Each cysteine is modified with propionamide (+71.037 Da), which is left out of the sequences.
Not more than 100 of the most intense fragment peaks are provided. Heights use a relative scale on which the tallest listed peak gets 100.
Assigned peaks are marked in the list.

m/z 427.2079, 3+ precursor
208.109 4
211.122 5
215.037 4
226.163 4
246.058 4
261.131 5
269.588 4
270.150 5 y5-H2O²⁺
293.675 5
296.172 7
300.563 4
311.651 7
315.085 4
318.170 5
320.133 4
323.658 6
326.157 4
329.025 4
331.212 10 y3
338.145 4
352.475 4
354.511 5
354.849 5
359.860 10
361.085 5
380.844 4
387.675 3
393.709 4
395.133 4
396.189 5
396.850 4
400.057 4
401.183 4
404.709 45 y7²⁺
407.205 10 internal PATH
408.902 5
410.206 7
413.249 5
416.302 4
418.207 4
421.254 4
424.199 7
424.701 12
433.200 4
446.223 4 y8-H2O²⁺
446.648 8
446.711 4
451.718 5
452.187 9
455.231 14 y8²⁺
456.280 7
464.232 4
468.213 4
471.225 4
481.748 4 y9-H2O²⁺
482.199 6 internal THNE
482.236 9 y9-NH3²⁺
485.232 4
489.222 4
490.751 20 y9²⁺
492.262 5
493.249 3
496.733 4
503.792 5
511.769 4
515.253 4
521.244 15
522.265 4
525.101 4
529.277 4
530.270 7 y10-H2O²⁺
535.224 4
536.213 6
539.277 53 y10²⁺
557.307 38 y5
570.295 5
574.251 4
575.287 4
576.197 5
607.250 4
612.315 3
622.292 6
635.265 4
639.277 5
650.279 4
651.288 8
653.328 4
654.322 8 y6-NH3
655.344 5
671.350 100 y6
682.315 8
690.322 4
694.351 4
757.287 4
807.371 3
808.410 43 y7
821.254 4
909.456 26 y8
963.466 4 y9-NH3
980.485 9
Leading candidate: SDPATHNEPGVR
ID confidence: firm
Modified residues: none
Mass error: +5.1 ppm
Protein: Septin-11 (SEPTIN11, Q9NVA2)
Organism: Homo sapiens
Observed mass: 1278.602 Da
Cleavage: one end was not made by the enzyme
Residues whose order the peaks leave open: S1-D2, E8-P9, G10-R12

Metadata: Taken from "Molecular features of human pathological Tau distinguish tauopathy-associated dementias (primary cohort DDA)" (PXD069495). organism=Homo sapiens. Experimental condition: material: cerebral cortex; clinical group: Alzheimer disease; extract: sarkosyl-insoluble fraction. The protein sample was treated with trypsin for digestion. MS/MS acquired on timsTOF Pro.